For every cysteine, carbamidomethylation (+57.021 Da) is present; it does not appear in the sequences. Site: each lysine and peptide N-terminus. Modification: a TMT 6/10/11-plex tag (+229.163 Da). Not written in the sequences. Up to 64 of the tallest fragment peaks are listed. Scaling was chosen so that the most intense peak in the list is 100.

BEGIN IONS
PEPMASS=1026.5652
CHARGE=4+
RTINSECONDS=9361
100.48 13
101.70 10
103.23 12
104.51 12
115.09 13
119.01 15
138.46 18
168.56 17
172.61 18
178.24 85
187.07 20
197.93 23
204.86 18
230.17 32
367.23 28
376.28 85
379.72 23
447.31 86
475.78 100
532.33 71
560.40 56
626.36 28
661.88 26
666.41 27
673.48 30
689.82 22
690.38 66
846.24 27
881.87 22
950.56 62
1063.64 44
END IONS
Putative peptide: HVTVIGGGLMGAGIAQVAAATGHTVMLVDQTEDILAK - 90%
Modifications: only the fixed ones
Chemical formula: C174[13C]8H306N46[15N]2O54S2
Protein match: 3-hydroxyacyl-CoA dehydrogenase (HADH, A0ABI7YC58)
Location: 29-65
Protein's organism: Felis catus
Peaks accounted for:
- intact tag, 230.17
- b1, 367.23
- y1, 376.28
- y2, 447.31
- b8++, 475.78
- b9++, 532.33
- y3, 560.40
- b11++, 626.36
- b12++, 661.88
- b4, 666.41
- y4, 673.48
- b13++, 690.38
- b8, 950.56
- b9, 1063.64

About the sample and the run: Derived from Felis catus. Conditions of this sample: material: kidney medulla. Digestion protease: trypsin. Measured on Orbitrap Fusion Lumos.